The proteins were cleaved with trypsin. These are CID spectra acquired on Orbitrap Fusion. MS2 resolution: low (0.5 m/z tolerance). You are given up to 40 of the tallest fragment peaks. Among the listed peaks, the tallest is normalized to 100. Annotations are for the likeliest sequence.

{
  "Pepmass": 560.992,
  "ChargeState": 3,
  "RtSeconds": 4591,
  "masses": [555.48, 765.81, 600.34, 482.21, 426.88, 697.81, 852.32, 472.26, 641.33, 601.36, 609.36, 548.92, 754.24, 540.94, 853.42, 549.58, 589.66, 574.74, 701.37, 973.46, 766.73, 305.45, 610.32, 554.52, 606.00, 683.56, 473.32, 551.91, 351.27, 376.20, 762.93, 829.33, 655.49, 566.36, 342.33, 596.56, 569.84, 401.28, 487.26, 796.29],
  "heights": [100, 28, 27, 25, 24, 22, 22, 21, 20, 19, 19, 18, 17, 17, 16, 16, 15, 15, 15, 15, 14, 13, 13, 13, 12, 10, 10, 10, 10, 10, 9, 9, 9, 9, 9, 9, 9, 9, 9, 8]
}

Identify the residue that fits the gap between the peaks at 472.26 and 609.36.
Gap: 137.10 | Match: histidine (H) | Residue mass: 137.06

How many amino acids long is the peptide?
Length: 14 residues.

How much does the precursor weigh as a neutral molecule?
Applying (m/z − 1.00728) × 3 yields 1679.954 Da.

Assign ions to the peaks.
- 401.28: y3 +ILR
- 472.26: y4 +A
- 609.36: y5 +H
- 852.32: y8 +GGE
- 426.88: y8++
- 487.26: b3 +[+229.1629]-LGS
- 600.34: b4 +L
- 701.37: b5 +T
- 697.81: b12++
- 641.33: y12++ or b11++

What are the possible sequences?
{"[+229.1629]-LGSLTQGGEHAILR": "99%"}

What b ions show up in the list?
b3, b4, b5 and b12.

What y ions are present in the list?
y3, y4, y5 and y8.

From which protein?
Protein kinase C eta type (PRKCH, P24723), residues 597 to 610.